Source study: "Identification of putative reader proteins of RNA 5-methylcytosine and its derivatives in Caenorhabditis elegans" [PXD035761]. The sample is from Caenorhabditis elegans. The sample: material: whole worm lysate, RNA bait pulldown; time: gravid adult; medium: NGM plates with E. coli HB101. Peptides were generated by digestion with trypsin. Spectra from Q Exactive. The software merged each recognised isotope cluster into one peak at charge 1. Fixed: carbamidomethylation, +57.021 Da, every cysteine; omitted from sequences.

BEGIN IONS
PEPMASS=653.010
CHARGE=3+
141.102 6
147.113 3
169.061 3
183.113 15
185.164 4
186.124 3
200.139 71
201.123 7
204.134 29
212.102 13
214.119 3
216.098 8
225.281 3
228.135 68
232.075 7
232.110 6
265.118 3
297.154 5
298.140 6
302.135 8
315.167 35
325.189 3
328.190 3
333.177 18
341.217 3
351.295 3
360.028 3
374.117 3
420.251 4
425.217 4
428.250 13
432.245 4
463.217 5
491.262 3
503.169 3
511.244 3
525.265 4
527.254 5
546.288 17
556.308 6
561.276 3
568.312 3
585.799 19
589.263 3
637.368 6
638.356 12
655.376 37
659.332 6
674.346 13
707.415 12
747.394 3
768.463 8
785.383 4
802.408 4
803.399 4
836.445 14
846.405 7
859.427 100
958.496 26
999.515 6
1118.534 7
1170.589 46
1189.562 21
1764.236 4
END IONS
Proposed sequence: INISQVIACVGQQNVEGK
Probability correct: 99%
Runners-up: none close
Mods: only the fixed ones
Elemental formula: C82H141N25O28S
Theoretical neutral mass: 1956.0099 Da
Cleavages seen: 16 of 17
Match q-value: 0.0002
From protein: DNA-directed RNA polymerase II subunit RPB1 (ama-1, P16356)
Location: 773-790
Neutral mass: 1956.008 Da
Stretches of unproven order: I1-N2
Assignments: 147.113 -> y(1), 183.113 -> internal IS-H2O, 186.124 -> y(2)-H2O, 200.139 -> a(2), 201.123 -> internal IS, 204.134 -> y(2), 214.119 -> internal NV, 216.098 -> internal SQ, 228.135 -> b(2), 232.075 -> internal AC, 315.167 -> y(3)-H2O, 333.177 -> y(3), 341.217 -> b(3), 428.250 -> b(4), 432.245 -> y(4), 546.288 -> y(5), 556.308 -> b(5), 637.368 -> b(6)-H2O, 638.356 -> b(6)-NH3, 655.376 -> b(6), 674.346 -> y(6), 768.463 -> b(7), 785.383 -> y(7)-NH3, 802.408 -> y(7), 859.427 -> y(8), 958.496 -> y(9), 1118.534 -> y(10), 1189.562 -> y(11)